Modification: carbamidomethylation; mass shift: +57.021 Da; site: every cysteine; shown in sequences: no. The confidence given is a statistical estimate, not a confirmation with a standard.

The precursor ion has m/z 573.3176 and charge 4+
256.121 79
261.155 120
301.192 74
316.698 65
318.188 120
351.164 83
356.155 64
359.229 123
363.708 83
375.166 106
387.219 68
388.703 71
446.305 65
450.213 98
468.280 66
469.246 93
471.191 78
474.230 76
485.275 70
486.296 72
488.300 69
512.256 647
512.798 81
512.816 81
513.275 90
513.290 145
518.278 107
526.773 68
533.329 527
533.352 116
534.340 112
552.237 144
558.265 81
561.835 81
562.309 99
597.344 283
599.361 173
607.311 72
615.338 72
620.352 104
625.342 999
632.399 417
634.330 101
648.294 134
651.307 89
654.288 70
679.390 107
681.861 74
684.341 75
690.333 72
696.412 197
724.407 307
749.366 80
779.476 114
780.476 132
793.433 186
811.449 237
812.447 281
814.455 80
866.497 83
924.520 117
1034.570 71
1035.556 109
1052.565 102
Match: RPSGNLVSVLSGAEGSFVSSLVK
Assignment confidence: 99%
Modifications: none
Molecular formula: C100H168N28O33
Calculated monoisotopic mass: 2289.2329 Da
Intensity explained: 54%
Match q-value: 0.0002
Protein match: Regenerating islet-derived protein 3-alpha (REG3A, Q06141)
Protein's organism: Homo sapiens
Measured neutral mass: 2289.241 Da
Residues the ladder does not order: R1-N5, V9-L10, S11-G12, E14-G15, S20-K23
Fragment assignments:
446.305  y(4)
533.329  y(5) +S
632.399  y(6) +V
316.698  y(6)++
779.476  y(7) +F
866.497  y(8) +S
1052.565  y(10) +EG
562.309  y(11)++ +A
634.330  y(13)++ +SG
512.256  b(5)
625.342  b(6) +L
724.407  b(7) +V
811.449  b(8) +S
1034.570  y(10)-H2O
1035.556  y(10)-NH3
518.278  y(10)-NH3++
681.861  y(14)-H2O++
793.433  b(8)-H2O
597.344  a(6)
696.412  a(7)
356.155  int. PSGN

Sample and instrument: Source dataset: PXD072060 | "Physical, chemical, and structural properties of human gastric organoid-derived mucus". The study covers Homo sapiens and Sus scrofa domesticus. Recorded for this sample: material: bioengineered gastric mucus (organoid air-liquid interface monolayer); strain: gastric organoid. Cleavage enzyme: trypsin. For these measurements the instrument was Bruker Daltonics timsTOF series.